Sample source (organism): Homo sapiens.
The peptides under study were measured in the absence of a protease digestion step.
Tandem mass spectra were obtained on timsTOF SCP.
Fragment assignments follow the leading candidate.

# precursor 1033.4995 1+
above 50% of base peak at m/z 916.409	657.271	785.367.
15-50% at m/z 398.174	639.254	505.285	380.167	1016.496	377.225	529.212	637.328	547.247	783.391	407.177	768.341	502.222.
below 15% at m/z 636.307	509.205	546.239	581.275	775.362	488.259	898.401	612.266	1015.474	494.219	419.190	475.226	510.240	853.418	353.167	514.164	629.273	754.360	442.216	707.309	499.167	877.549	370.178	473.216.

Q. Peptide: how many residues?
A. A total of 8 residues.

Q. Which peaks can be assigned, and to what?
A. y(3) (377.225) | y(4) (505.285) | y(6) (783.391) | b(3) (398.174) | b(4) (529.212) | b(5) (657.271) | b(6) (785.367) | b(7) (916.409) | y(4)-NH3 (488.259) | b(5)-H2O (639.254) | b(6)-NH3 (768.341) | b(7)-H2O (898.401) | a(3) (370.178) | a(5) (629.273) | parent-H2O (1015.474) | internal-FMQ (407.177)

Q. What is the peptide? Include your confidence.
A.
1. YSFMQKMV (99%)

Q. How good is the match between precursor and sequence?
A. The error is +14.5 ppm, given a calculated m/z of 1033.4845.

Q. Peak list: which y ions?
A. y3, y4 and y6.

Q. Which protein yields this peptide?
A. Cytochrome P450 1A1 (CYP1A1, P04798), residues 259 to 266.

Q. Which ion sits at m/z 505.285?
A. m/z 505.285 represents y(4), namely the last 4 residues (QKMV), charge 1+.